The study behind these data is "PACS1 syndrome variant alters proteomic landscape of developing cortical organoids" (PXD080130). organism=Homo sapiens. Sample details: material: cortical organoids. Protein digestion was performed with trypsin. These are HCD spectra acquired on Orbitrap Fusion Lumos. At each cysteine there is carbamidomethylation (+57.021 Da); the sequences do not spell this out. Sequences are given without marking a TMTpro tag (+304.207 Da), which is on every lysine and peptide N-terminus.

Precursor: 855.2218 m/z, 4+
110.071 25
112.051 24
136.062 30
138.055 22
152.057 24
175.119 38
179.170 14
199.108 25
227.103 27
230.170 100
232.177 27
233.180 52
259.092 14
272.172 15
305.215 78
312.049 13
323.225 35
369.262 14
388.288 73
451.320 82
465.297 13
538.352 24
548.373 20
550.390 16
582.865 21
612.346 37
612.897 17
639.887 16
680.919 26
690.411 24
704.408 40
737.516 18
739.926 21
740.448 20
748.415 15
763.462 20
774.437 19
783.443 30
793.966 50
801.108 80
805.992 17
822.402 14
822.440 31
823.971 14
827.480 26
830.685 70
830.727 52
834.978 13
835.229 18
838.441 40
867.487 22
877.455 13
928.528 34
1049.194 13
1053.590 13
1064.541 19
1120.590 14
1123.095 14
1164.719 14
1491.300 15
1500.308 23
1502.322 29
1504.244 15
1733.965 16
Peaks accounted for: y1 +K = 451.320, y2 +S = 538.352, y4 +TT = 740.448, y5 +S = 827.480, y6 +T = 928.528, y7++ +K = 680.919, y9++ +PE = 793.966, b1 +K = 737.516, b1++ = 369.262, b6 = 1164.719, b6++ = 582.865, b8++ +GG = 639.887, b9++ +E = 704.408, b10++ +A = 739.926, b11++ +S = 783.443, b11-H2O++ = 774.437, b12-H2O++ = 823.971, b13-H3PO4 = 1733.965, b13-H3PO4++ = 867.487, precursor-H3PO4++++ = 830.727, whole tag = 305.215
Possible identities:
1. KLGAGEGGEASVS(ph)PEKTSTTSK | 0.60
2. KLGAGEGGEAS(ph)VSPEKTSTTSK | 0.40
Localization is not certain.
Protein match: Treacle protein (TCOF1, Q13428) | Position in protein: 1366-1387 | Organism: Homo sapiens | Observed mass: 3416.858 Da